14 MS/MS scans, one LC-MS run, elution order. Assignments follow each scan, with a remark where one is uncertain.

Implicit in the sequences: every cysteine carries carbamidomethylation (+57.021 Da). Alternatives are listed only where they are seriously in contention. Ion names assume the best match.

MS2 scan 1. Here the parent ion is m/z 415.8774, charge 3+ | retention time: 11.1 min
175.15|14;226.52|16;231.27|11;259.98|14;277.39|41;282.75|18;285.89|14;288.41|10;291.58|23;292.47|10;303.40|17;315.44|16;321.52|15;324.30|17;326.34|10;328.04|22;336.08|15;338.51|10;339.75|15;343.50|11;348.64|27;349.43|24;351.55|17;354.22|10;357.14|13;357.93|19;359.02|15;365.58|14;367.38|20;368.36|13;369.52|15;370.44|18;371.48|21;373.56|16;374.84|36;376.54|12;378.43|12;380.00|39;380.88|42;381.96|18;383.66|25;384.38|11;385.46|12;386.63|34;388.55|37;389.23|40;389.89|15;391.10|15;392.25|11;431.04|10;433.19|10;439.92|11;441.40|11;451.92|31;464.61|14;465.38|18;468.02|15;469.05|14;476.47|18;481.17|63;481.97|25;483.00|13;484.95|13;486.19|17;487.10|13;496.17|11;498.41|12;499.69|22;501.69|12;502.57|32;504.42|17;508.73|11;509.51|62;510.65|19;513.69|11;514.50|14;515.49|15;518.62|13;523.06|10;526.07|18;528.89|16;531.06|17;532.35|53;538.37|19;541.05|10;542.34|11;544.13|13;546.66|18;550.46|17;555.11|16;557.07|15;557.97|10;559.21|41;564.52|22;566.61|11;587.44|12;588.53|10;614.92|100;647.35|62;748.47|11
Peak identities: none
Best hit: no reliable match
Precursor neutral mass: 1244.610 Da

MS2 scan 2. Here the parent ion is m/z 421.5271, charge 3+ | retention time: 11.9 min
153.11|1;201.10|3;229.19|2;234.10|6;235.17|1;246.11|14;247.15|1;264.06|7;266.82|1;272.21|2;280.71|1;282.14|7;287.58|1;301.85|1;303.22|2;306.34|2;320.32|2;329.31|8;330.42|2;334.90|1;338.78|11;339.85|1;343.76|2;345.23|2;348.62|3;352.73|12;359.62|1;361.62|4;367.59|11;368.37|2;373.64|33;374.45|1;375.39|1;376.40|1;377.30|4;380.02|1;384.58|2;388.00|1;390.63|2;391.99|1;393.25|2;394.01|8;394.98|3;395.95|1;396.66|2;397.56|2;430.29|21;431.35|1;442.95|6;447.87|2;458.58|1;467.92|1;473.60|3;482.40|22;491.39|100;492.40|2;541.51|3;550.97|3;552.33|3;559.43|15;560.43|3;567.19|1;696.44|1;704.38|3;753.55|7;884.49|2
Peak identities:
| m/z | ion |
|---|---|
| 329.31 | y3 |
| 430.29 | y4 |
| 559.43 | y5 |
| 753.55 | y7 |
| 377.30 | y7(2+) |
| 442.95 | y8(2+) |
| 491.39 | y9(2+) |
| 373.64 | y10(3+) |
| 282.14 | b3 |
| 704.38 | b7 |
| 352.73 | b7(2+) |
| 550.97 | y10-H2O(2+) |
| 343.76 | b7-H2O(2+) |
| 482.40 | y9-H2O(2+) or a5 |
| 431.35 | y4 iso1 |
| 560.43 | y5 iso1 |
Best hit: GSHPMGHETGPR
Posterior probability: 99%
Backbone bonds with an ion: 7 of 11; Precursor neutral mass: 1261.559 Da; Order taken from the database: G1-S2, G6-H7, G10-R12

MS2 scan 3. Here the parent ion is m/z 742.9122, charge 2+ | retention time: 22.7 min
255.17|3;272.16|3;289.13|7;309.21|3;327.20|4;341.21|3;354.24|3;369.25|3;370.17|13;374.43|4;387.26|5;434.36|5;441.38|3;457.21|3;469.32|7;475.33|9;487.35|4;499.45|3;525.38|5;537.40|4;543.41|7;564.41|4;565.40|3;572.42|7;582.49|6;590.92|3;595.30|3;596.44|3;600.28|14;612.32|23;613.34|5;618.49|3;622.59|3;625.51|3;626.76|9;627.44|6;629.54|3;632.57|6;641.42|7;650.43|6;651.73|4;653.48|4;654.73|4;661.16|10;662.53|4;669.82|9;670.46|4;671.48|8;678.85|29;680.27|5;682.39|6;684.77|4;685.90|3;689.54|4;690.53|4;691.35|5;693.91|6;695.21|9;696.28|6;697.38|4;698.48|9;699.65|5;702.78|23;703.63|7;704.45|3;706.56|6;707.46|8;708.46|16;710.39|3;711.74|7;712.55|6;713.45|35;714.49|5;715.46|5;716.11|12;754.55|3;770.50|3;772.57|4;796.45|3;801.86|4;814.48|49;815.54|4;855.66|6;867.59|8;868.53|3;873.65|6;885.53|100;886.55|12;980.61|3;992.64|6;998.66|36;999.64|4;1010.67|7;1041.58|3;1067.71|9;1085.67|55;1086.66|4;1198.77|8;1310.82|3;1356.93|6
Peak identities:
| m/z | ion |
|---|---|
| 374.43 | y3 |
| 475.33 | y4 |
| 612.32 | y5 |
| 713.45 | y6 |
| 814.48 | y7 |
| 885.53 | y8 |
| 998.66 | y9 |
| 1085.67 | y10 |
| 1198.77 | y11 |
| 678.85 | y13(2+) |
| 487.35 | b5 |
| 671.48 | b7 |
| 772.57 | b8 |
| 873.65 | b9 |
| 1010.67 | b10 |
| 1310.82 | b13 |
| 796.45 | y7-H2O |
| 867.59 | y8-H2O |
| 980.61 | y9-H2O |
| 1067.71 | y10-H2O |
| 469.32 | b5-H2O |
| 582.49 | b6-H2O |
| 653.48 | b7-H2O |
| 754.55 | b8-H2O |
| 855.66 | b9-H2O |
| 992.64 | b10-H2O |
| 572.42 | a6 |
| 600.28 | b6 or y11(2+) |
| 613.34 | y5 iso1 |
| 714.49 | y6 iso1 |
| 815.54 | y7 iso1 |
| 886.55 | y8 iso1 |
| 999.64 | y9 iso1 |
| 1086.66 | y10 iso1 |
Best hit: KGTLSIATTHTQAR
Posterior probability: 99%
Backbone bonds with an ion: 11 of 13; Precursor neutral mass: 1483.810 Da; Order taken from the database: G2-T3, Q12-A13

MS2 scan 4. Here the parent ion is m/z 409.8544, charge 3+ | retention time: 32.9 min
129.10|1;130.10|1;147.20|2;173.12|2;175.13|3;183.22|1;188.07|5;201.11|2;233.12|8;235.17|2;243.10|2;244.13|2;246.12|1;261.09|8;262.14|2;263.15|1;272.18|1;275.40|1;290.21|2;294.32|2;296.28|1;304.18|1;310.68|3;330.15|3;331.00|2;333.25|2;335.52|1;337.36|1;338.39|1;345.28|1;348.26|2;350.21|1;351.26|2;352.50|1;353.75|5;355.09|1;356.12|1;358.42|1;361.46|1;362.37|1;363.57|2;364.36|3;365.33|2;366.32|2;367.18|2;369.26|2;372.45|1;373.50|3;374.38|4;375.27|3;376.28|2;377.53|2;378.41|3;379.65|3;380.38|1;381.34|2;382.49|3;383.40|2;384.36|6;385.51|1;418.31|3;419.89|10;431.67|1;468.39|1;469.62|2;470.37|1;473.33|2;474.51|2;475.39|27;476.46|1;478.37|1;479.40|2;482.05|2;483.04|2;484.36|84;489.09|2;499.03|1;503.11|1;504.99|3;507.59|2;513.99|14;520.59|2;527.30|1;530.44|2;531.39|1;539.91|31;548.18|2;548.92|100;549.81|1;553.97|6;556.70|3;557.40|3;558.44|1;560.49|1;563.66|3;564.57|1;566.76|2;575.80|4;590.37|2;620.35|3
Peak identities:
| m/z | ion |
|---|---|
| 175.13 | y1 |
| 418.31 | y3 |
| 620.35 | y5 |
| 310.68 | y5(2+) |
| 419.89 | y7(2+) |
| 484.36 | y8(2+) |
| 548.92 | y9(2+) |
| 261.09 | b2 |
| 475.39 | y8-H2O(2+) |
| 539.91 | y9-H2O(2+) |
| 233.12 | a2 |
Best hit: MEEAFAMKDR
Posterior probability: 99%
Backbone bonds with an ion: 6 of 9; Precursor neutral mass: 1226.541 Da; Order taken from the database: A4-F5, A6-M7, K8-D9

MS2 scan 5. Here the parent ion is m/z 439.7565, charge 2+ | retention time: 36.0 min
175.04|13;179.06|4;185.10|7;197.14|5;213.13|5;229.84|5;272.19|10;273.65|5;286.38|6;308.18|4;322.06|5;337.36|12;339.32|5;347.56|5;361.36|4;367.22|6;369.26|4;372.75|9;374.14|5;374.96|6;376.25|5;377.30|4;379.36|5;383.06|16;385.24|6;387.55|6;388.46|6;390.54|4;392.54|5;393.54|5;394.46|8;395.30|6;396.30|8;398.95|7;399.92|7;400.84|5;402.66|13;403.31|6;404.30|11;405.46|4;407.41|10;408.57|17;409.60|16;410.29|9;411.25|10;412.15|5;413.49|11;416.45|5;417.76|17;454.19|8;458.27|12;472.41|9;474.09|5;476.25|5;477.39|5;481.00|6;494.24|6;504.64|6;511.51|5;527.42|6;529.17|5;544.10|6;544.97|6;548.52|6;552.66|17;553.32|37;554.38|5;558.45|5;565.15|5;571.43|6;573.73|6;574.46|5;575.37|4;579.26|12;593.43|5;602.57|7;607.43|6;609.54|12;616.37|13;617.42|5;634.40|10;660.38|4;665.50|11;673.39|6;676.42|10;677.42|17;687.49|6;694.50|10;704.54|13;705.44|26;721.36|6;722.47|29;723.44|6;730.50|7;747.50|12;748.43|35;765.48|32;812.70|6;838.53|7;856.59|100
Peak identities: none
Best hit: no reliable match
Precursor neutral mass: 877.498 Da

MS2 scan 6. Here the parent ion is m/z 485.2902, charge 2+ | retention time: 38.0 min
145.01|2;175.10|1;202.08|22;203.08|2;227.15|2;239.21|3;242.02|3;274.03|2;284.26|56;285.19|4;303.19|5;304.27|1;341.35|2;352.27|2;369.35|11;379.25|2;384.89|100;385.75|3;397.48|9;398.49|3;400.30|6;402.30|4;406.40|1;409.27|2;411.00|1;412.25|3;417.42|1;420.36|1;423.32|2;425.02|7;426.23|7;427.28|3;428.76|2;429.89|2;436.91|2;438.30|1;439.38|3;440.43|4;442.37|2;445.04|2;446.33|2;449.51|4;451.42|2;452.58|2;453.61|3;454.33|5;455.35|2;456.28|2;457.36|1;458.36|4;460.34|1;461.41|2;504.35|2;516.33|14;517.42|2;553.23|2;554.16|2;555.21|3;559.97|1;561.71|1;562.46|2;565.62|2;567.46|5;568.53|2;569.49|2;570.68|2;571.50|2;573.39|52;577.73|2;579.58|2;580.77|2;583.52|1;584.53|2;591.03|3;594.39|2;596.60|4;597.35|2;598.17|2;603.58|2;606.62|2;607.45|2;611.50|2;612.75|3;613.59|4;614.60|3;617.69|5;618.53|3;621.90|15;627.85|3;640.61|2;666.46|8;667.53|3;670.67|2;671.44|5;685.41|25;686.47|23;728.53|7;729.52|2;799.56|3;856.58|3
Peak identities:
| m/z | ion |
|---|---|
| 516.33 | y6 |
| 573.39 | y7 |
| 686.47 | y8 |
| 799.56 | y9 |
| 856.58 | y10 |
| 284.26 | b3 |
| 397.48 | b4 |
| 454.33 | b5 |
| 402.30 | y5-NH3 |
| 369.35 | a4 |
| 398.49 | b4 iso1 |
| 455.35 | b5 iso1 |
| 517.42 | y6 iso1 |
Best hit: IGLIGPSGAGK
Posterior probability: 70%
Precursor neutral mass: 968.566 Da

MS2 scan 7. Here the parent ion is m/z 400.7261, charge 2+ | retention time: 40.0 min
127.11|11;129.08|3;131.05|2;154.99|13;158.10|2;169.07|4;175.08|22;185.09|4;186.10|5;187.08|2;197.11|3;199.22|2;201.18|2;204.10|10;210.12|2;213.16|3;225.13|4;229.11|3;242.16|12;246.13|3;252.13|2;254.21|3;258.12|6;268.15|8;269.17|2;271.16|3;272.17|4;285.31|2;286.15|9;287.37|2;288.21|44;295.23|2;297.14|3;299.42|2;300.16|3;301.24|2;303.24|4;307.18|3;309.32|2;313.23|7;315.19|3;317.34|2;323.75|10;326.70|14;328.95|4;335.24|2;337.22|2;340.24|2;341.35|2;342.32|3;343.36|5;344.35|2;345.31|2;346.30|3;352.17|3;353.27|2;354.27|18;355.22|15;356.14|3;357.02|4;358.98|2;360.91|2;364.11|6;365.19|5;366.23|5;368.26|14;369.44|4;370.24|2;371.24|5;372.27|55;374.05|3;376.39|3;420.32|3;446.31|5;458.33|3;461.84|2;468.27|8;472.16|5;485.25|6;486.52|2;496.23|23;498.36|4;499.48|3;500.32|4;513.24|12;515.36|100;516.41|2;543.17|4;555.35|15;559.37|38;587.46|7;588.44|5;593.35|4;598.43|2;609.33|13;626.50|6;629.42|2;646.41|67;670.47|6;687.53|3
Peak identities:
| m/z | ion |
|---|---|
| 175.08 | y1 |
| 288.21 | y2 |
| 515.36 | y4 |
| 646.41 | y5 |
| 323.75 | y5(2+) |
| 372.27 | y6(2+) |
| 154.99 | b2 |
| 286.15 | b3 |
| 513.24 | b5 |
| 158.10 | y1-NH3 |
| 271.16 | y2-NH3 |
| 498.36 | y4-NH3 |
| 268.15 | b3-H2O |
| 496.23 | b5-NH3 |
| 609.33 | b6-NH3 |
| 127.11 | a2 |
| 516.41 | y4 iso1 |
Best hit: GPMNILR
Posterior probability: 60%
Precursor neutral mass: 799.438 Da

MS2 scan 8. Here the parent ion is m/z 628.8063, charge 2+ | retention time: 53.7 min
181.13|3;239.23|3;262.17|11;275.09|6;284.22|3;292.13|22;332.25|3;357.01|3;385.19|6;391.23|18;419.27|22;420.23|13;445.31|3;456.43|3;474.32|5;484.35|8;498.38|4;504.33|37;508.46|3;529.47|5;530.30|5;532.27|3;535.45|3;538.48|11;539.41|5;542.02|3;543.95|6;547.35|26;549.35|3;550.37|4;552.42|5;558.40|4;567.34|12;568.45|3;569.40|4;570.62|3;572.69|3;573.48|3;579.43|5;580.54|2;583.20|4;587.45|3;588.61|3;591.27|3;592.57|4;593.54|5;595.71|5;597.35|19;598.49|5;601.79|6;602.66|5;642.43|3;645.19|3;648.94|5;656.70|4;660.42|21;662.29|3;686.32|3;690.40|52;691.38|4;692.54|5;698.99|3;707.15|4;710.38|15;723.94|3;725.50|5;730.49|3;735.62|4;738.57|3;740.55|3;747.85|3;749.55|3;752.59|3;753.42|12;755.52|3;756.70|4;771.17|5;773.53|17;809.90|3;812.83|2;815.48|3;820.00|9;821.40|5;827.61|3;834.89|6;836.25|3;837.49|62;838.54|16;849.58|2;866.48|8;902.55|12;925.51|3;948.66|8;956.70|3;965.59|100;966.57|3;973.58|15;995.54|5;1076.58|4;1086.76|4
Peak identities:
| m/z | ion |
|---|---|
| 262.17 | y2 |
| 391.23 | y3 |
| 504.33 | y4 |
| 690.40 | y5 |
| 837.49 | y6 |
| 419.27 | y6(2+) |
| 965.59 | y7 |
| 547.35 | y8(2+) |
| 292.13 | b2 |
| 420.23 | b3 |
| 567.34 | b4 |
| 753.42 | b5 |
| 866.48 | b6 |
| 995.54 | b7 |
| 1076.58 | y8-NH3 |
| 538.48 | y8-H2O(2+) |
| 275.09 | b2-NH3 |
| 549.35 | b4-H2O |
| 550.37 | b4-NH3 |
| 568.45 | b4 iso1 |
| 691.38 | y5 iso1 |
| 838.54 | y6 iso1 |
| 966.57 | y7 iso1 |
Best hit: YQQFWLESR
Posterior probability: 99%
Backbone bonds with an ion: 7 of 8; Precursor neutral mass: 1255.598 Da; Order taken from the database: S8-R9

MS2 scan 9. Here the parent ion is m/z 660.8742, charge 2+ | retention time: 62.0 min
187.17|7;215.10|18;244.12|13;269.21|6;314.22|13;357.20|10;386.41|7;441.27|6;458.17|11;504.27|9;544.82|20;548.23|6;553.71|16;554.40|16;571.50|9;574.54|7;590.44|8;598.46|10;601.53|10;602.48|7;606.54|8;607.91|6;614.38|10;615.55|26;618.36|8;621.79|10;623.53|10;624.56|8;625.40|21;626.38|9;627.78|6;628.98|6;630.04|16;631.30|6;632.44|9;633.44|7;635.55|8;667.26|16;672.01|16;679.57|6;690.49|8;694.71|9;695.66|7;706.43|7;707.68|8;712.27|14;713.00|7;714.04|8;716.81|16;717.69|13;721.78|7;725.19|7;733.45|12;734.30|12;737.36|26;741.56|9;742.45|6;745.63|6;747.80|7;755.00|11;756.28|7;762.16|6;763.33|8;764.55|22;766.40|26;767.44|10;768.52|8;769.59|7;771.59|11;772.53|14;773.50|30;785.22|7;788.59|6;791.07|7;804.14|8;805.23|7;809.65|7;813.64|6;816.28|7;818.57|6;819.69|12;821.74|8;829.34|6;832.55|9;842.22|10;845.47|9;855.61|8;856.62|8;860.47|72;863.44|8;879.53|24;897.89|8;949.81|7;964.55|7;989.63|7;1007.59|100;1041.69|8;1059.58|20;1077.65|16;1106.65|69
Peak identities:
| m/z | ion |
|---|---|
| 244.12 | y2 |
| 357.20 | y3 |
| 458.17 | y4 |
| 571.50 | y5 |
| 773.50 | y7 |
| 860.47 | y8 |
| 1007.59 | y9 |
| 504.27 | y9(2+) |
| 1106.65 | y10 |
| 215.10 | b2 |
| 314.22 | b3 |
| 863.44 | b8 |
| 964.55 | b9 |
| 1077.65 | b10 |
| 441.27 | y4-NH3 |
| 554.40 | y5-NH3 |
| 989.63 | y9-H2O |
| 845.47 | b8-H2O |
| 1059.58 | b10-H2O |
| 187.17 | a2 |
Best hit: TLVFSDSLTLPK
Posterior probability: 99%
Backbone bonds with an ion: 8 of 11; Precursor neutral mass: 1319.734 Da; Order taken from the database: T1-L2, D6-S7, P11-K12

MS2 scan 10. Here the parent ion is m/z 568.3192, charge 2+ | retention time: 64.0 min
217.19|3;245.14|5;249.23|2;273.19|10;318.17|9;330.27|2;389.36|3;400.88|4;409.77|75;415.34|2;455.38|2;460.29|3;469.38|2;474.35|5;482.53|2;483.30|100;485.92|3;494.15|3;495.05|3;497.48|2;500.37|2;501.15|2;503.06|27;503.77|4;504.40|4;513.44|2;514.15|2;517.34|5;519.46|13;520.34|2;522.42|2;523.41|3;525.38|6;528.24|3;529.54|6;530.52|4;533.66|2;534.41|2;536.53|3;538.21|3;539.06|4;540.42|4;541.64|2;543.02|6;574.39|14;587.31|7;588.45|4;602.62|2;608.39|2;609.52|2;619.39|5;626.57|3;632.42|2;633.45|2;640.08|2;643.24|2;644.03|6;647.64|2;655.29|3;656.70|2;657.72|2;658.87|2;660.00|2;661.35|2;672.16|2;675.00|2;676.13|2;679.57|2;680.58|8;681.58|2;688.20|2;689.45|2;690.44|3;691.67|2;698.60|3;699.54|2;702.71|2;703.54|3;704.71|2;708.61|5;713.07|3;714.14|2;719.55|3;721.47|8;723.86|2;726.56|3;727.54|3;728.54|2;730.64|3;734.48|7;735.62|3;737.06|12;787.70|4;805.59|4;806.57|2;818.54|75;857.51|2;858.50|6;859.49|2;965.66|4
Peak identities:
| m/z | ion |
|---|---|
| 389.36 | y3 |
| 460.29 | y4 |
| 517.34 | y5 |
| 574.39 | y6 |
| 721.47 | y7 |
| 818.54 | y8 |
| 409.77 | y8(2+) |
| 965.66 | y9 |
| 483.30 | y9(2+) |
| 318.17 | b3 |
| 415.34 | b4 |
| 619.39 | b6 |
| 500.37 | y5-NH3 |
| 703.54 | y7-H2O |
Best hit: GIFPFGGATLR
Posterior probability: 85%
Backbone bonds with an ion: 7 of 10; Precursor neutral mass: 1134.624 Da; Order taken from the database: G1-I2, T9-R11

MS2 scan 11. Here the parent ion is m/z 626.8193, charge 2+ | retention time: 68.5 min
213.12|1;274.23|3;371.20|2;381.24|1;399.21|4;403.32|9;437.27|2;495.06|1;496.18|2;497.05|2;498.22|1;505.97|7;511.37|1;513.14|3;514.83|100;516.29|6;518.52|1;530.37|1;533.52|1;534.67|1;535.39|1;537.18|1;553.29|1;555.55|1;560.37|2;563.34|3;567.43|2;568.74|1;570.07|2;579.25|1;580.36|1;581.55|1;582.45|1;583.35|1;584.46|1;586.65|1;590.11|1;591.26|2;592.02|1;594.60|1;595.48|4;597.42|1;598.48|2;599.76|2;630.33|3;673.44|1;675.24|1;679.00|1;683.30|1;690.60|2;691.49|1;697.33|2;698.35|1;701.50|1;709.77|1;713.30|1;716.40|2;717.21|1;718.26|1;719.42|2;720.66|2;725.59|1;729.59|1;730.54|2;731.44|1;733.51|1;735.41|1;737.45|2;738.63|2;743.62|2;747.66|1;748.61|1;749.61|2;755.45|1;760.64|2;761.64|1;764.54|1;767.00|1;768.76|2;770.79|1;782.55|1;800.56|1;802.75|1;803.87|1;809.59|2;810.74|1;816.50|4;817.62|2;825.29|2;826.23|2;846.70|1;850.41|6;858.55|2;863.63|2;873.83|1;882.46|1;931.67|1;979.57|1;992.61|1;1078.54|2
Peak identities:
| m/z | ion |
|---|---|
| 274.23 | y2 |
| 403.32 | y3 |
| 516.29 | y4 |
| 630.33 | y5 |
| 816.50 | y6 |
| 514.83 | y8(2+) |
| 737.45 | b6 |
| 850.41 | b7 |
| 817.62 | y6 iso1 |
Best hit: (pyro)-QIPDWNIEVR
Posterior probability: 99%
Backbone bonds with an ion: 6 of 9; Precursor neutral mass: 1251.624 Da; Order taken from the database: Q1-I2, P3-D4, V9-R10

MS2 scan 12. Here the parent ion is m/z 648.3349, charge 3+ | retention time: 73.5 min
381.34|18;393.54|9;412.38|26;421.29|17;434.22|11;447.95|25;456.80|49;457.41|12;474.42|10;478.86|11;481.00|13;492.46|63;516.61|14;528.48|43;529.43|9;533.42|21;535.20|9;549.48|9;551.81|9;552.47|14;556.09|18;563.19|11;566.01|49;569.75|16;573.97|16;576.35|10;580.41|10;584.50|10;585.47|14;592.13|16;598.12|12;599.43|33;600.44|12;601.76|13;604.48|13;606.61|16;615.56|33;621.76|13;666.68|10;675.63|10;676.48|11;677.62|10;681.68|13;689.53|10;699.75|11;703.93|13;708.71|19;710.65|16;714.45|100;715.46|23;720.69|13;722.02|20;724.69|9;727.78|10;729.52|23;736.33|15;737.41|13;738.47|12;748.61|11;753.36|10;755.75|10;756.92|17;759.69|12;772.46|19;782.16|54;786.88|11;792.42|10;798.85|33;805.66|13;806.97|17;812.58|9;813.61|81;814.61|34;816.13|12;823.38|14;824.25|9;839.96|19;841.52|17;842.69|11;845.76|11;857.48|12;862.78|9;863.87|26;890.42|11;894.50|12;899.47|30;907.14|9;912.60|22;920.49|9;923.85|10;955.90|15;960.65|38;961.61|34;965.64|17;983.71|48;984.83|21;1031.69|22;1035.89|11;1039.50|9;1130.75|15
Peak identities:
| m/z | ion |
|---|---|
| 381.34 | y3 |
| 528.48 | y4 |
| 599.43 | y5 |
| 714.45 | y6 |
| 813.61 | y7 |
| 960.65 | y8 |
| 1031.69 | y9 |
| 516.61 | y9(2+) |
| 841.52 | b8 |
| 912.60 | b9 |
| 456.80 | b9(2+) |
| 983.71 | b10 |
| 492.46 | b10(2+) |
| 1130.75 | b11 |
| 566.01 | b11(2+) |
| 615.56 | b12(2+) |
| 708.71 | b14(2+) |
| 782.16 | b15(2+) |
| 529.43 | y4 iso1 |
| 600.44 | y5 iso1 |
| 715.46 | y6 iso1 |
| 814.61 | y7 iso1 |
| 842.69 | b8 iso1 |
| 984.83 | b10 iso1 |
Best hit: EAIQQGTLAAFVDAFYAK
Posterior probability: 99%
Backbone bonds with an ion: 8 of 17; Precursor neutral mass: 1941.983 Da; Order taken from the database: E1-L8, Y16-K18

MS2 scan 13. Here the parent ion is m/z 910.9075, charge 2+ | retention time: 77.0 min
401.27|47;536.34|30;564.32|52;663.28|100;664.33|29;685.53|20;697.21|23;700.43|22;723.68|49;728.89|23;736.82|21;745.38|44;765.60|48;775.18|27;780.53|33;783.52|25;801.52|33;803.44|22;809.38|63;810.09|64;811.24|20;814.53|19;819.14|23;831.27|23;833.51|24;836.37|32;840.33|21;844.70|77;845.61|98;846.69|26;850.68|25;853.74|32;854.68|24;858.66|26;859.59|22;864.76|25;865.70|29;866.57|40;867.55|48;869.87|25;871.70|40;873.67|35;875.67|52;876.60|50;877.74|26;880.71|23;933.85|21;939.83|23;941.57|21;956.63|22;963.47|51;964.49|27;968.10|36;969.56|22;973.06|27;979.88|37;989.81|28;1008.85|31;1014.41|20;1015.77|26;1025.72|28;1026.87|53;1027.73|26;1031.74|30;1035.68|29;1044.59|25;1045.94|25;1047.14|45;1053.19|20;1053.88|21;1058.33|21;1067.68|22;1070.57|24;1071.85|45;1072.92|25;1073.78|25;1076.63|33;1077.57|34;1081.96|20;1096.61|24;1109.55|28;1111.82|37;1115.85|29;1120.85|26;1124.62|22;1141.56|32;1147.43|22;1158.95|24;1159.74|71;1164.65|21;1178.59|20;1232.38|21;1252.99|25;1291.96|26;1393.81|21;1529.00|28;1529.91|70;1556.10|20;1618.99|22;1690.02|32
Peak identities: none
Best hit: unidentified
Precursor neutral mass: 1819.800 Da

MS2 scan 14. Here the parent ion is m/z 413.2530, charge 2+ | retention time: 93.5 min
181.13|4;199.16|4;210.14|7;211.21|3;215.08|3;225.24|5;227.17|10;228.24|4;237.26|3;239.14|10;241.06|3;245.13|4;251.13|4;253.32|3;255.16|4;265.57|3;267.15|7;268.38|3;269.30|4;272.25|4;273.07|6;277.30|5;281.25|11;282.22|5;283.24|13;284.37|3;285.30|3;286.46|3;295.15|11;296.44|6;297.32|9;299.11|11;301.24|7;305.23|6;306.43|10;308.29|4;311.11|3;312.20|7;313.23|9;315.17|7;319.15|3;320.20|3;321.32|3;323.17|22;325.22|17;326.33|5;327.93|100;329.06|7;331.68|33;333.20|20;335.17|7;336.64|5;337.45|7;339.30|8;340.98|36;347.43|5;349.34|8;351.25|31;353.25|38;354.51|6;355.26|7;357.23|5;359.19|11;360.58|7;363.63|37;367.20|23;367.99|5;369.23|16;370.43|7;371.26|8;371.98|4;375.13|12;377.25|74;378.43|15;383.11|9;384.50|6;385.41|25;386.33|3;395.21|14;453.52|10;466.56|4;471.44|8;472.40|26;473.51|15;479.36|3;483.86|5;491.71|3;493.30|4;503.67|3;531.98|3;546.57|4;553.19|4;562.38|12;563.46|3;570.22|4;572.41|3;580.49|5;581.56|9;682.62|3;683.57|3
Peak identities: none
Best hit: none found
Precursor neutral mass: 824.491 Da

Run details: Protein cleavage by trypsin. Fragment masses are of low resolution, good to about 0.5 m/z.